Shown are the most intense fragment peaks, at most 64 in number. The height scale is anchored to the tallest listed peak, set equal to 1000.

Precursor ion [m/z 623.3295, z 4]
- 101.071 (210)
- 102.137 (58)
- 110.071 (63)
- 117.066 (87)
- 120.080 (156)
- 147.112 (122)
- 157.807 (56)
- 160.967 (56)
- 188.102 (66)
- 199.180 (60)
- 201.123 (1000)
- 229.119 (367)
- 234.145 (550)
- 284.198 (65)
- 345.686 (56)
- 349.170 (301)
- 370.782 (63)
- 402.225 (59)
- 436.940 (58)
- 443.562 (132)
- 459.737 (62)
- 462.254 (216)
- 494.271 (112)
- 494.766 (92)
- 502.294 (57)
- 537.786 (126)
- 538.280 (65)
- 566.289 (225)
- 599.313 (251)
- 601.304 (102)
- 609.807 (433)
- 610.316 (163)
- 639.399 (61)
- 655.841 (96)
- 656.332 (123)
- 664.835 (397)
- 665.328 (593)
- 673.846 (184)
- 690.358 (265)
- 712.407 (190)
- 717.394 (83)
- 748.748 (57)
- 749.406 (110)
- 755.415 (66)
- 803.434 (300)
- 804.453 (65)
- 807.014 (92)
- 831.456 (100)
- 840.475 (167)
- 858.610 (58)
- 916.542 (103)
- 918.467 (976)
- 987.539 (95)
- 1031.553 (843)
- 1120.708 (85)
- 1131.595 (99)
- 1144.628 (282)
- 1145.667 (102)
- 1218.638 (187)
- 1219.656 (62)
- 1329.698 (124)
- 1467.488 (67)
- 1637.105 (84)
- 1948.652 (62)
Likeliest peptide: DLLGRFTDLIQSGSFQLHLDSK
Estimated probability: 99%
Formula: C111H176N30O35
Error: -1.0 ppm
Explained intensity: 72%
Cleavages seen: 15 of 21
From protein: Thyroglobulin (TG, P01266)
Organism: Homo sapiens
Measured neutral mass: 2489.289 Da
Annotation: y1 = 147.112, y2 = 234.145, y3 = 349.170, y4 = 462.254, y5 = 599.313, y6 = 712.407, y8 = 987.539, y8²⁺ = 494.271, y9²⁺ = 537.786, y10 = 1131.595, y10²⁺ = 566.289, y11²⁺ = 609.807, y12²⁺ = 673.846, b2 = 229.119, b7 = 803.434, b7²⁺ = 402.225, b8 = 918.467, b8²⁺ = 459.737, b9 = 1031.553, b10 = 1144.628, y11-NH3²⁺ = 601.304, y12-H2O²⁺ = 664.835, y12-NH3²⁺ = 665.328, a2 = 201.123, int. LLG = 284.198, imm(Q) = 101.071, imm(H) = 110.071, imm(F) = 120.080

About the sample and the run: The sample was sourced from Homo sapiens. Proteolysis: trypsin. Fragmentation: HCD.